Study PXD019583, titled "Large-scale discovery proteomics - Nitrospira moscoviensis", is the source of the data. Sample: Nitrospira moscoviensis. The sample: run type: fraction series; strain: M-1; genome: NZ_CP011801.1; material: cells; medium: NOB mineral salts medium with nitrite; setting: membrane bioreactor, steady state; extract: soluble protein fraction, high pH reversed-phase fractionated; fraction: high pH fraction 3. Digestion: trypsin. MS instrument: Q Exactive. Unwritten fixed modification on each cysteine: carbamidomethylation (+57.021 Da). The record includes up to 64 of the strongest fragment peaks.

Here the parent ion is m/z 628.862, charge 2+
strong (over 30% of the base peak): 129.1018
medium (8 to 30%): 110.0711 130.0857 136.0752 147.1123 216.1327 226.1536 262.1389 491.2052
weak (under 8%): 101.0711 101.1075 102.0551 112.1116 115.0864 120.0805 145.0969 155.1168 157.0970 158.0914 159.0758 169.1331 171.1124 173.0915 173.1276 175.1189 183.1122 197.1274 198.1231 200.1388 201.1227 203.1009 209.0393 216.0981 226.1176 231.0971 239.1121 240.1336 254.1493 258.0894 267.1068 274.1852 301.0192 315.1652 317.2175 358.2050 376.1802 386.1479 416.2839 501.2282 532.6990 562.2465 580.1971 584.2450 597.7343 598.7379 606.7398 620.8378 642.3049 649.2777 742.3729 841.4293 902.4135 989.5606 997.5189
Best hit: KADAN[Deamidated]GIAVVGIK
Estimated confidence: 0.95
Modifications: deamidation on N5; Molecular formula: C55H97N15O18; Source protein: UDP-2,3-diacylglucosamine pyrophosphatase (NITMOv2_3535, A0A0K2GH48); Protein's organism: Nitrospira moscoviensis; Neutral mass: 1255.709 Da
Marked peaks: y1 147.1123, y3 317.2175, y4 416.2839, b2 200.1388, b3 315.1652, b5 501.2282, b8 742.3729, b11 997.5189, y1-H2O 129.1018, y1-NH3 130.0857, b2-NH3 183.1122, a1 101.1075